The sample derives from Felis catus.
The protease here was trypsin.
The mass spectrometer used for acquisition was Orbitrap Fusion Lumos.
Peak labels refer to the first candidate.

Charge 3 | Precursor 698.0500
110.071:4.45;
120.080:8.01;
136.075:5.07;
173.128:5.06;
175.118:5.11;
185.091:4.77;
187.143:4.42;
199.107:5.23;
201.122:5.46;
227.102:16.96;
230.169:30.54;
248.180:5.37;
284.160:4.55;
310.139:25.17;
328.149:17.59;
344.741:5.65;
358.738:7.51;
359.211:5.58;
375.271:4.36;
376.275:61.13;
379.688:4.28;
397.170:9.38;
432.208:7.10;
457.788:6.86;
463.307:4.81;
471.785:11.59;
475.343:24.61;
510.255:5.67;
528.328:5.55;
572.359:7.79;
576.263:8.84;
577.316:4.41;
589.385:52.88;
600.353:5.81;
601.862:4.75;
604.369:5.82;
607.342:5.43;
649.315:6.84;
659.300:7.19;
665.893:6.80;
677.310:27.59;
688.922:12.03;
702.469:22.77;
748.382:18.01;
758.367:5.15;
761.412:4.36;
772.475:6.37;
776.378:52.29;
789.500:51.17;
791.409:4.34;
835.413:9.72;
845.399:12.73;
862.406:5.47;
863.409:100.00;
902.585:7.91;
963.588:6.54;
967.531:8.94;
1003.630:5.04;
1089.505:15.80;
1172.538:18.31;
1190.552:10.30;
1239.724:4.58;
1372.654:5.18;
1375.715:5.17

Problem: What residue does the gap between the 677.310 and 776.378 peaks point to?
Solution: They sit 99.068 apart, and that matches valine (V) (residue mass 99.068).

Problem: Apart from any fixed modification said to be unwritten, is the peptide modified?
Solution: Yes. Modification(s): a TMT 6/10/11-plex tag on the N-terminus, carbamidomethylation on C3 and a TMT 6/10/11-plex tag on K15.

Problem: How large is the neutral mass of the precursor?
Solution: 2091.128 Da, i.e. (m/z − 1.00728) × 3.

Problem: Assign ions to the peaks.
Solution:
| m/z | ion |
|---|---|
| 376.275 | y1 +K[TMT6plex] |
| 475.343 | y2 +V |
| 589.385 | y3 +N |
| 702.469 | y4 +L |
| 789.500 | y5 +S |
| 902.585 | y6 +I |
| 1003.630 | y7 +T |
| 359.211 | b1 +[TMT6plex]-E |
| 576.263 | b3 +GC[Carbamidomethyl] |
| 677.310 | b4 +T |
| 776.378 | b5 +V |
| 863.409 | b6 +S |
| 1089.505 | b8 +PE |
| 1190.552 | b9 +T |
| 572.359 | y3-NH3 |
| 772.475 | y5-NH3 |
| 659.300 | b4-H2O |
| 758.367 | b5-H2O |
| 845.399 | b6-H2O |
| 1172.538 | b9-H2O |
| 1372.654 | b11-H2O |
| 649.315 | a4 |
| 748.382 | a5 |
| 835.413 | a6 |
| 173.128 | int. TV-CO |
| 185.091 | int. SP |
| 199.107 | int. PE-CO |
| 201.122 | int. TV |
| 227.102 | int. PE |
| 284.160 | int. VSP |
| 310.139 | int. PET-H2O |
| 328.149 | int. PET |
| 230.169 | tag ion |

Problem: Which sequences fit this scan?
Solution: [TMT6plex]-EGC[Carbamidomethyl]TVSPETISLNVK[TMT6plex] (0.99)